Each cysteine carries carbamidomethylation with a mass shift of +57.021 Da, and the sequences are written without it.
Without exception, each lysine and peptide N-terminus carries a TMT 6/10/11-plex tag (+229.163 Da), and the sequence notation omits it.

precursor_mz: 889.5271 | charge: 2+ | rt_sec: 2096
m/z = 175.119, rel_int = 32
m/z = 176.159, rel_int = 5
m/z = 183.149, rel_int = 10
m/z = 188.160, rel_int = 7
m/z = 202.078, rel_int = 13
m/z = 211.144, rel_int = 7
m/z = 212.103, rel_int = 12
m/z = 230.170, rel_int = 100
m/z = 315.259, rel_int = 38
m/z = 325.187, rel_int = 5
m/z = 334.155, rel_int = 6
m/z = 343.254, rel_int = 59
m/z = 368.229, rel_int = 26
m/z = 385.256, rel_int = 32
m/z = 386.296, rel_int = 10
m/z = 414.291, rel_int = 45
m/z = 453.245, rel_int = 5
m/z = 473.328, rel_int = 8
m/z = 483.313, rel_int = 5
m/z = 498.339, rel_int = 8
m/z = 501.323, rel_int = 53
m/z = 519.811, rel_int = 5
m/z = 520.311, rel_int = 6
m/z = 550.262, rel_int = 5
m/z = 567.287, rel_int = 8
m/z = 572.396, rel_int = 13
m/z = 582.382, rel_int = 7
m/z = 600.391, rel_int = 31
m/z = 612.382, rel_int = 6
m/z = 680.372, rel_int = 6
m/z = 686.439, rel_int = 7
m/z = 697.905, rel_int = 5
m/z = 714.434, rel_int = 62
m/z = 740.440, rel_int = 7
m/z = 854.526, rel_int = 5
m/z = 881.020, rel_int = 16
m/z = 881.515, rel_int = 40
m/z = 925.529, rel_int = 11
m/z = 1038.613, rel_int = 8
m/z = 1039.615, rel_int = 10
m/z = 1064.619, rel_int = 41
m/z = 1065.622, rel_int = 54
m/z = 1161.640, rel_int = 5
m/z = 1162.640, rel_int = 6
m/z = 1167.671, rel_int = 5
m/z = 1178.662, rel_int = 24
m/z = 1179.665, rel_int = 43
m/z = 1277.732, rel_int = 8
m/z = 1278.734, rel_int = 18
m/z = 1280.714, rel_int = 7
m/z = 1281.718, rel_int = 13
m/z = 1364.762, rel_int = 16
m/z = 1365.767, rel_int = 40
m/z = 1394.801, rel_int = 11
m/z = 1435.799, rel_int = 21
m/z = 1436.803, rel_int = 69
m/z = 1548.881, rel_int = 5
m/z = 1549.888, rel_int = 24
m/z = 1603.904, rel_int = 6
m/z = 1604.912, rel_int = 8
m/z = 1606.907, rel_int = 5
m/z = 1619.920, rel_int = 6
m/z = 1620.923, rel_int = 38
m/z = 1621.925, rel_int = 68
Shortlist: {"LASVNPNLQNIPIR": "high"}
PTMs: only the fixed ones; Precursor error: -0.9 ppm; Matched intensity: 65%; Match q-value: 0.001; Observed mass: 1777.040 Da
Ion assignments: 230.170 -> whole tag, 714.434 -> b5, 343.254 -> b1, 1065.622 -> y9 isotope, 501.323 -> b3, 414.291 -> b2, 1064.619 -> y9, 315.259 -> a1, 385.256 -> y3, 175.119 -> y1, 600.391 -> b4, 368.229 -> y3-NH3, 1178.662 -> y10, 1435.799 -> y13, 1364.762 -> y12, 881.020 -> parent-NH3++, 572.396 -> a4, 212.103 -> internal NP, 925.529 -> b7, 1039.615 -> b8 isotope, 386.296 -> a2, 183.149 -> internal IP-CO, 1277.732 -> y11, 1038.613 -> b8, 498.339 -> y4, 567.287 -> internal PNLQN, 473.328 -> a3, 1280.714 -> b10, 582.382 -> b4-H2O, 211.144 -> internal IP, 686.439 -> a5, 740.440 -> y6, 680.372 -> internal PNLQNI, 1162.640 -> y10-NH3 isotope, 612.382 -> y5, 325.187 -> internal PNL, 1161.640 -> y10-NH3, 483.313 -> b3-H2O, 453.245 -> internal PNLQ

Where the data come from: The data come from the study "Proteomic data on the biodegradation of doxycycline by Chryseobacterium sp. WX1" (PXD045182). Source organism: Chryseobacterium sp. P567. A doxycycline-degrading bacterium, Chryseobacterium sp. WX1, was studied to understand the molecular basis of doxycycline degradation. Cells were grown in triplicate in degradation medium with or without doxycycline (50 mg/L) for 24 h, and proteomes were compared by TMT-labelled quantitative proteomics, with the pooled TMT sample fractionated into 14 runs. The proteins underwent trypsin digestion. For these measurements the instrument was Orbitrap Exploris 480 and fragmentation was done by HCD.